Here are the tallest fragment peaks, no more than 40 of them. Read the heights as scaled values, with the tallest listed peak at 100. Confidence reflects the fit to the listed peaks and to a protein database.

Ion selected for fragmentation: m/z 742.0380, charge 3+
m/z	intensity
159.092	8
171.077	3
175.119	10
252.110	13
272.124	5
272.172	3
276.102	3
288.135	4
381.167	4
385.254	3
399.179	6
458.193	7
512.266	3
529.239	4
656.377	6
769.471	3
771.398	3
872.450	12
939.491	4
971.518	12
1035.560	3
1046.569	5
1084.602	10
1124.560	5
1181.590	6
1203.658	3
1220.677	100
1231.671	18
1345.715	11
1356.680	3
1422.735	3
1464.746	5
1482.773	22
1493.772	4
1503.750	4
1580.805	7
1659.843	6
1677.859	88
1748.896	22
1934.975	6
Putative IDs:
1. TSTWAPSASDPAPADRPLLDR [90%]
Formula: C96H150N28O33
Monoisotopic mass: 2223.0920 Da
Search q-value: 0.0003
Taxon: Streptomyces rimosus
Order not shown by the fragments: T1-W4, S9-D10, P11-D15, R16-L19
Fragment ions:
159.092	8	imm. W
171.077	3	b2-H2O
175.119	10	y1
252.110	13	?
272.124	5	b3-H2O
272.172	3	?
276.102	3	?
288.135	4	int(TW)
381.167	4	?
385.254	3	?
399.179	6	?
458.193	7	?
512.266	3	?
529.239	4	b5-H2O
656.377	6	?
769.471	3	y6
771.398	3	?
872.450	12	?
939.491	4	?
971.518	12	?
1035.560	3	y9-NH3
1046.569	5	?
1084.602	10	?
1124.560	5	?
1181.590	6	?
1203.658	3	y11-NH3
1220.677	100	y11
1231.671	18	?
1345.715	11	?
1356.680	3	?
1422.735	3	y13
1464.746	5	?
1482.773	22	?
1493.772	4	y14
1503.750	4	?
1580.805	7	y15
1659.843	6	y16-H2O
1677.859	88	y16
1748.896	22	y17
1934.975	6	b19

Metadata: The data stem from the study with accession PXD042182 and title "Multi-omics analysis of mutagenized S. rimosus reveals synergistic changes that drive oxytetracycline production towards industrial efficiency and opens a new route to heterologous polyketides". The biological material was derived from Streptomyces rimosus subsp. rimosus. The sample: material: cells. The protease here was trypsin. The instrument used was Q Exactive HF. Charge deconvolution was applied to those fragments whose charge was readable.